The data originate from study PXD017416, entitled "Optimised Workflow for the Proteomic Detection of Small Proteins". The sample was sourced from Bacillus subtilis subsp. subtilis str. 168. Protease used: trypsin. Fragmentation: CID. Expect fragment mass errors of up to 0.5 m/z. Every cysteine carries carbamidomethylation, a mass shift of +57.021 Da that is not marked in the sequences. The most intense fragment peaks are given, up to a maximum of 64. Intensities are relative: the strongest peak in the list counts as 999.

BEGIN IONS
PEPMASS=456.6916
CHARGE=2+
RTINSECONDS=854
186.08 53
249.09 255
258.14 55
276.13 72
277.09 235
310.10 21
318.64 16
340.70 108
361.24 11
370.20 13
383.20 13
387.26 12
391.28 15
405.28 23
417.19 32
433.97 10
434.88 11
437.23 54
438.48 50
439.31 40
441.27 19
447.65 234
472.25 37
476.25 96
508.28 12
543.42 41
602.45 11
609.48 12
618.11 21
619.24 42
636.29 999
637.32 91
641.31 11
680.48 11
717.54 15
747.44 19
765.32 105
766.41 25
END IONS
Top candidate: FECAEEK
Match probability: 99%
Next best: none in contention
Formula: C38H57N9O15S | Mass error: -0.9 ppm | Explained intensity: 73% | Bonds covered: 5 of 6 | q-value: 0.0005 | From protein: Putative phosphoesterase YjcG (yjcG, O31629) | Specificity: one end was not made by the enzyme | Order not shown by the fragments: E6-K7
Fragment matches: a2 = 249.09 | y2-H2O = 258.14 | y2 = 276.13 | b2 = 277.09 | y3 = 405.28 | b3 = 437.23 | precursor-H2O²⁺ = 447.65 | y4 = 476.25 | y5 = 636.29 | y6 = 765.32